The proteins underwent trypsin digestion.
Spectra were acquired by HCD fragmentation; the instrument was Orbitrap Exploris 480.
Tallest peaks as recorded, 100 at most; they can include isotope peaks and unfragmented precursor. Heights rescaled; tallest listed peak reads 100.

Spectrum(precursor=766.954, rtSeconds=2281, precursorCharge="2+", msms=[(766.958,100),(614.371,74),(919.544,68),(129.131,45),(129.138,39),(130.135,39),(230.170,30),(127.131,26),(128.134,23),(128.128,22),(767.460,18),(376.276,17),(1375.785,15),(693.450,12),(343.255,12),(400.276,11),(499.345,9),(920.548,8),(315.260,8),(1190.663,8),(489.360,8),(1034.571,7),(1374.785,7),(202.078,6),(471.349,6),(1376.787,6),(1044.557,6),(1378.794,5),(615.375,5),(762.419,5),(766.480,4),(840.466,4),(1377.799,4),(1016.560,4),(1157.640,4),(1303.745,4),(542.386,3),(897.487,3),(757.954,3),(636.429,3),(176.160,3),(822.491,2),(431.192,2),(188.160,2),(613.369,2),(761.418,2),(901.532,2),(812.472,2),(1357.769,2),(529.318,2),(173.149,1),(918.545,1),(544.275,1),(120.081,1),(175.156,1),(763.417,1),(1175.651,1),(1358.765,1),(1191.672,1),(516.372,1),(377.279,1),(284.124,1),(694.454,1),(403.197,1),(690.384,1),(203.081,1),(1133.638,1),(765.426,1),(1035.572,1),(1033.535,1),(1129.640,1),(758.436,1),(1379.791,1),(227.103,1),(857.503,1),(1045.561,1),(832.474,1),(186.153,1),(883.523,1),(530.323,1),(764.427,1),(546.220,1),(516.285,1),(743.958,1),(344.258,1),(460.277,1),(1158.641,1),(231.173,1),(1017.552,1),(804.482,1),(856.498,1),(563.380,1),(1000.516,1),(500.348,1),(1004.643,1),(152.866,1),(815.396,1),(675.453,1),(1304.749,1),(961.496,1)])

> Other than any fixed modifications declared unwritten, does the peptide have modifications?
Yes - a TMT 6/10/11-plex tag on the N-terminus and a TMT 6/10/11-plex tag on K10.

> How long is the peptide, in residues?
10 amino acid residues.

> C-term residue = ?
It is lysine (K).

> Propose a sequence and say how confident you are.
1) [TMT6plex]-LGVDPEGFIK[TMT6plex] - 99%

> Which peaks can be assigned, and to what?
- 376.276: y1 +K[TMT6plex]
- 489.360: y2 +I
- 636.429: y3 +F
- 693.450: y4 +G
- 822.491: y5 +E
- 919.544: y6 +P
- 460.277: y6++
- 1034.571: y7 +D
- 1133.638: y8 +V
- 1190.663: y9 +G
- 343.255: b1 +[TMT6plex]-L
- 400.276: b2 +G
- 499.345: b3 +V
- 614.371: b4 +D
- 840.466: b6 +PE
- 897.487: b7 +G
- 1044.557: b8 +F
- 1157.640: b9 +I
- 804.482: y5-H2O
- 901.532: y6-H2O
- 1016.560: y7-H2O
- 315.260: a1
- 471.349: a3
- 812.472: a6
- 1129.640: a9
- 757.954: prec-H2O++
- 766.958: prec++
- 227.103: int(PE)
- 284.124: int(PEG)
- 431.192: int(PEGF)
- 544.275: int(PEGFI)
- 120.081: immonium F
- 230.170: tag ion
- 127.131: reporter ion
- 128.128: reporter ion
- 128.134: reporter ion
- 129.131: reporter ion
- 129.138: reporter ion
- 130.135: reporter ion
- 231.173: tag ion iso1
- 344.258: b1 iso1
- 377.279: y1 iso1
- 500.348: b3 iso1
- 615.375: b4 iso1
- 694.454: y4 iso1
- 767.460: prec++ iso1
- 920.548: y6 iso1
- 1035.572: y7 iso1
- 1045.561: b8 iso1
- 1158.641: b9 iso1
- 1191.672: y9 iso1

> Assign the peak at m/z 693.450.
m/z 693.450, ion y4, the last 4 residues (GFIK), charge 1+.